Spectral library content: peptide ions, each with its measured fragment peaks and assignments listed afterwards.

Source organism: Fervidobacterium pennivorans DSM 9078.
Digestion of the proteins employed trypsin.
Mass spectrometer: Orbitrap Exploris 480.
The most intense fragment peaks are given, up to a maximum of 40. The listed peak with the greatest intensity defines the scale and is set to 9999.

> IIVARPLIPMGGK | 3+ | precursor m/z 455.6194
120.081|3098, 129.102|4541 y1-H2O, 130.086|1791 y1-NH3, 136.075|1205, 143.118|2178, 147.113|3508 y1, 159.091|1104, 171.113|3244
173.128|729, 185.165|851, 199.180|7729 a2, 204.134|1911 y2, 226.547|2676, 227.175|1944 b2, 228.134|978, 261.155|4196 y3
262.139|1487, 286.142|1380, 327.213|914 int(VAR), 357.172|971, 392.196|917 y4, 448.218|1422, 489.248|5966 y5, 520.306|1070 y10++
535.249|1837, 537.347|1175, 569.841|7651 y11++, 622.439|2084 a6, 626.384|2863 y12++, 650.433|5239 b6, 682.314|665, 735.522|1009 a7
739.340|3037, 763.517|2329 b7, 796.361|9999, 812.469|922 y8, 850.540|729, 878.523|1023, 935.544|967, 992.573|893
Reliability: confident

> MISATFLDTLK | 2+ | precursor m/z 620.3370
120.081|3369 immonium F, 129.102|933 y1-H2O, 130.085|299 y1-NH3, 136.075|1244, 143.117|328, 147.113|651 y1, 157.133|311, 159.092|264
172.115|3059, 175.119|763, 178.050|274, 199.180|288, 201.123|668 int(IS), 217.137|9999 a2, 219.151|521, 226.553|1511
229.117|444 int(LD), 233.164|311, 235.118|297, 245.131|1374 b2, 249.125|265 int(TF), 260.122|316 int(SAT), 332.165|270 b3, 361.242|833 y3
376.187|285 int(FLD), 389.181|307, 470.205|331, 476.274|704 y4, 477.230|294, 589.357|688 y5, 718.331|334, 736.441|616
737.435|289, 837.472|1092 y7, 908.504|692 y8, 939.402|365, 977.532|519 y9-H2O, 995.539|4360 y9, 1078.588|312, 1108.621|474 y10
Reliability: confident

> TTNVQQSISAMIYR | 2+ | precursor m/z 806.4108
120.081|576, 129.102|1221, 130.086|882, 136.075|1150 immonium Y, 175.118|1557 y1, 185.092|1492 b2-H2O, 186.124|2834 int(NV-CO), 201.123|733 int(SI)
203.103|1824 b2, 214.118|1401 int(NV), 216.098|807 int(TN), 226.546|1263, 228.134|535 int(VQ), 229.117|714, 257.123|593 int(QQ), 299.135|3049 b3-H2O
317.145|3972 b3, 338.182|1466 y2, 388.219|1857 a4, 416.214|2073 b4, 451.266|1005 y3, 527.246|733 b5-NH3, 582.306|1120 y4, 589.801|783 y10-H2O++
653.343|1460 y5, 740.375|5156 y6, 853.459|2527 y7, 940.491|7655 y8, 1050.545|778 y9-H2O, 1051.525|1434 y9-NH3, 1060.516|829, 1068.550|8324 y9
1178.601|921 y10-H2O, 1179.585|2337 y10-NH3, 1196.608|9999 y10, 1206.589|623, 1270.645|525, 1273.696|596, 1295.676|2145 y11, 1409.735|943
Reliability: confident

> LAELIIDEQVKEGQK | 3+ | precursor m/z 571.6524
120.081|4761, 129.102|5191 y1-H2O, 130.086|1234 y1-NH3, 133.061|2287, 136.076|2634, 147.113|3610 y1, 156.077|2021, 157.133|5043 a2
175.119|1101, 185.128|4535 b2, 199.180|3699, 201.087|1336, 215.139|1849, 227.175|1847, 243.134|2243, 250.119|5208
276.171|1139, 278.114|5933, 294.181|9999, 314.171|3327 b3, 425.181|3781, 427.257|876 b4, 457.244|1610, 461.237|887 y4
530.768|1428 y9++, 554.258|3449, 555.254|958, 587.308|2346 y10++, 589.333|1294 y5, 643.852|1303 y11++, 680.362|998, 688.403|1068 y6
701.417|1260, 816.456|1105 y7, 908.472|888, 909.475|1555, 917.495|1156, 945.500|1049 y8, 1060.527|3898 y9, 1173.611|2767 y10
Reliability: confident

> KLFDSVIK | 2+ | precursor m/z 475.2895
120.081|2477 immonium F, 127.087|1003, 129.102|9999 y1-H2O, 130.066|723, 130.086|2073 y1-NH3, 131.118|528, 132.081|1151, 136.076|2065
147.113|3469 y1, 159.092|3003, 169.134|1342, 170.060|2104, 175.090|745, 175.119|2993, 185.165|789, 186.124|481
187.108|575, 197.128|1047, 197.164|775, 199.108|666, 215.139|729 y4-NH3++, 226.155|518, 226.541|478, 227.103|866
243.133|452, 244.095|451, 244.165|2921, 260.197|786 y2, 271.177|1034, 274.187|462, 276.156|441, 357.176|728
360.724|485, 404.774|1249, 407.230|657, 623.348|499, 708.389|1371 y6, 763.398|718, 821.476|1221 y7, 824.414|466
Reliability: confident

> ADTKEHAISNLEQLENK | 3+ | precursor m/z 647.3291
129.102|1617 y1-H2O, 136.076|1142, 143.081|607, 147.113|451 y1, 175.119|1043, 187.071|441 b2, 191.085|1206, 203.121|459
215.139|702, 219.080|1437, 228.134|1079, 251.102|6596, 261.156|626 y2, 263.106|623, 279.098|3134, 341.219|913
341.661|544 b6++, 348.119|4379, 366.129|3755, 377.180|477 b7++, 400.217|560, 403.160|369, 433.173|334, 471.267|1086
479.159|1193, 497.168|356, 528.289|1010, 585.310|6341 y10-H2O++, 629.349|372, 631.340|342 y5, 682.322|533, 683.313|432
700.337|9999, 753.352|592 b7, 760.382|603 y6, 799.405|7682, 930.445|2921, 999.464|355, 1017.477|4573, 1074.543|579 y9
Reliability: confident